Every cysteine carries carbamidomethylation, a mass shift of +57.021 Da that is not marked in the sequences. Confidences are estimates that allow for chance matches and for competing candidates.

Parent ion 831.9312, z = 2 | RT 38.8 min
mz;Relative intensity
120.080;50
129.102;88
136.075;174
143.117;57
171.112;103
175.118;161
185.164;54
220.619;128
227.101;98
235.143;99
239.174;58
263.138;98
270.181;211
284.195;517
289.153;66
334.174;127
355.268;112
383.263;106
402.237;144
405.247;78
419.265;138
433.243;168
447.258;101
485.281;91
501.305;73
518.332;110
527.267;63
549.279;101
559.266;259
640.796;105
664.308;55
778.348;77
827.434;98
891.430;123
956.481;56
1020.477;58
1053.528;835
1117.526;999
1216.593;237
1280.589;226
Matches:
1. LGIVYPELNDM[Oxidation]QVR (near certain, 99%)
PTMs: oxidation on M11; Matched intensity: 81%; Bond coverage: 10 of 13; Neutral mass: 1661.848 Da
What each peak is: 136.075 = imm(Y) | 143.117 = a2 | 171.112 = b2 | 175.118 = y1 | 227.101 = int. PE | 235.143 = int. VY-CO | 263.138 = int. VY | 270.181 = int. GIV | 284.195 = b3 | 355.268 = a4 | 383.263 = b4 | 433.243 = int. GIVY | 485.281 = y4-CH4SO | 527.267 = y9-CH4SO++ | 549.279 = y4 | 559.266 = y9++ | 640.796 = y10++ | 664.308 = y5 | 778.348 = y6 | 827.434 = y7-CH4SO | 891.430 = y7 | 956.481 = y8-CH4SO | 1020.477 = y8 | 1053.528 = y9-CH4SO | 1117.526 = y9 | 1216.593 = y10-CH4SO | 1280.589 = y10

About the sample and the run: Recorded for this sample: organism: Homo sapiens; material: ancient dental calculus; protein fraction: insoluble (GuHCl). Peptides were produced with trypsin as the protease.